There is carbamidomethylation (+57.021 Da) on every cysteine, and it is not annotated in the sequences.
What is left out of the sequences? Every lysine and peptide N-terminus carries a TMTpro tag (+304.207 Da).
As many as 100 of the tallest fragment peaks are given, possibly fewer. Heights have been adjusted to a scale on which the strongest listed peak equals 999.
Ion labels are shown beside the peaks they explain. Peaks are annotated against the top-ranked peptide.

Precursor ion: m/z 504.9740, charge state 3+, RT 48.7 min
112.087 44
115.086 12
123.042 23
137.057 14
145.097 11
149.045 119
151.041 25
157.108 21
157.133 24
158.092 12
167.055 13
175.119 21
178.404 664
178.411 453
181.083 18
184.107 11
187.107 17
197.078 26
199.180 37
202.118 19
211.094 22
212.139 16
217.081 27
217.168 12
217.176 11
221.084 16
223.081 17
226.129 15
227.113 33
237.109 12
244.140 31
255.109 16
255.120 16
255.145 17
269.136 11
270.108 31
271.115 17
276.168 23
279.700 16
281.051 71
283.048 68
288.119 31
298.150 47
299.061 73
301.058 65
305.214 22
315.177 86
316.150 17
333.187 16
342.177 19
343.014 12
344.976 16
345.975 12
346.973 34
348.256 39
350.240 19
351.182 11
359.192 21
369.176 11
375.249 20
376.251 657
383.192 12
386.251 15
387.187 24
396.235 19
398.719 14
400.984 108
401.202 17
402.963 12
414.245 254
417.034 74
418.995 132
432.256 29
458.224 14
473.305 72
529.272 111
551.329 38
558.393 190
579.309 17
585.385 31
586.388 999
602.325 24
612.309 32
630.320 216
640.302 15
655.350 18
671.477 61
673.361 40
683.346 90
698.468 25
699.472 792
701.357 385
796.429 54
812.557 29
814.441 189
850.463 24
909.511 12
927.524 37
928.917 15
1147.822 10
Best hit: unassigned
Measured neutral mass: 1511.900 Da

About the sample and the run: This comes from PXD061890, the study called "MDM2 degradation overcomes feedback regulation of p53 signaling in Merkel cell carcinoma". Sample from Homo sapiens. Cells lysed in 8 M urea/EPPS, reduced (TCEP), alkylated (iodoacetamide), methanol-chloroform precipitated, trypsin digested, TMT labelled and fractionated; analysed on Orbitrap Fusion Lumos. The sample was digested using trypsin. Which instrument and fragmentation? Orbitrap Fusion Lumos and HCD.